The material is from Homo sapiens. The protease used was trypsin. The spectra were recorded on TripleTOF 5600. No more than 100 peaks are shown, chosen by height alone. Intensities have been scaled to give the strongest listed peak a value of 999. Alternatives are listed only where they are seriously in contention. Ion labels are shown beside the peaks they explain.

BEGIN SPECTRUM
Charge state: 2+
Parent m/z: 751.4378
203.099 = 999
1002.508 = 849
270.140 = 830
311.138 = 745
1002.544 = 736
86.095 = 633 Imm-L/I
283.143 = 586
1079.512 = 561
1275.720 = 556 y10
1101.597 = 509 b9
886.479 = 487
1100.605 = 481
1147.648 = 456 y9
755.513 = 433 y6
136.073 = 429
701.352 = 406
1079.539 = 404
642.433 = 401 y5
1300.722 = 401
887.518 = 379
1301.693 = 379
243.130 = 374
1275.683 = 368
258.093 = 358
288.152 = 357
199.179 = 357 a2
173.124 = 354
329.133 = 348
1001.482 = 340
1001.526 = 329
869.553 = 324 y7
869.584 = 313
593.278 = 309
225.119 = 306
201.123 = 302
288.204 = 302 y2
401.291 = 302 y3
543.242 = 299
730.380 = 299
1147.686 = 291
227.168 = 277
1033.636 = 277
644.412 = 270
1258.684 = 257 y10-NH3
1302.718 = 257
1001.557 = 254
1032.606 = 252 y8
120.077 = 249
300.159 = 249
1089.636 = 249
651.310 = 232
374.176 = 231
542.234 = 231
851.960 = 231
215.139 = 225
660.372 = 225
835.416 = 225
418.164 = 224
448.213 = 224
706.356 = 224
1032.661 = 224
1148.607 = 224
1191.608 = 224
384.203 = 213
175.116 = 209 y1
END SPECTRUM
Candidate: ILQDYNLQILLR 99%
Chemical formula: C69H116N18O19
Bonds covered: 9 of 11
Protein: Vacuolar protein sorting-associated protein 41 homolog (VPS41, P49754)
Position in protein: 746-757
Protein's organism: Homo sapiens